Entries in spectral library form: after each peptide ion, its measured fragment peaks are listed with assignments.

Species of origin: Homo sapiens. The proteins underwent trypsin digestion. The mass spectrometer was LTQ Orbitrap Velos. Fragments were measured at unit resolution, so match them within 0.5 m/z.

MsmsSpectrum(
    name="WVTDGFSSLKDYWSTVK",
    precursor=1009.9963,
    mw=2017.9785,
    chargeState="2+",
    mzs=[434.18, 502.11, 620.26, 706.17, 759.52, 760.30, 783.30, 784.26, 793.20, 816.74, 817.35, 858.28, 858.81, 862.23, 867.37, 868.00, 869.09, 869.79, 878.57, 880.24, 881.36, 898.29, 899.25, 917.06, 919.50, 927.82, 928.61, 937.45, 975.34, 983.63, 988.49, 991.85, 992.57, 993.36, 994.26, 1001.02, 1026.37, 1027.41, 1121.38, 1139.46, 1140.44, 1218.45, 1226.51, 1227.48, 1236.48, 1237.47, 1238.46, 1313.54, 1314.53, 1315.50, 1399.57, 1400.53, 1460.63, 1461.64, 1517.68, 1518.68, 1519.61, 1585.57, 1586.58, 1587.62, 1633.71, 1733.73, 1734.71, 1735.65],
    intensities=[8, 7, 9, 7, 100, 16, 33, 13, 4, 8, 6, 6, 7, 4, 58, 60, 8, 6, 5, 8, 5, 28, 13, 13, 5, 4, 6, 4, 7, 6, 5, 20, 37, 11, 5, 11, 20, 11, 5, 12, 9, 4, 16, 13, 27, 15, 6, 27, 21, 10, 8, 8, 5, 6, 30, 21, 9, 9, 9, 4, 4, 10, 7, 4],
    annotation=["y4", "b4", "y5", "b6", "y13++", "", "y6", "y6 isotope", "b7", "y14++", "", "y15-H2O++", "", "b8-H2O", "y15++", "", "", "", "", "b8", "", "y7", "y7 isotope", "y16++", "", "", "", "", "b9-H2O", "", "", "", "", "", "", "p-H2O++", "y8", "y8 isotope", "b10", "y9", "y9 isotope", "b11-H2O", "y10", "y10 isotope", "b11", "b11 isotope", "", "y11", "y11 isotope", "", "b12", "b12 isotope", "y12", "", "y13", "y13 isotope", "", "b13", "b13 isotope", "", "", "y15", "y15 isotope", ""]
)
How sure: almost certain, 99%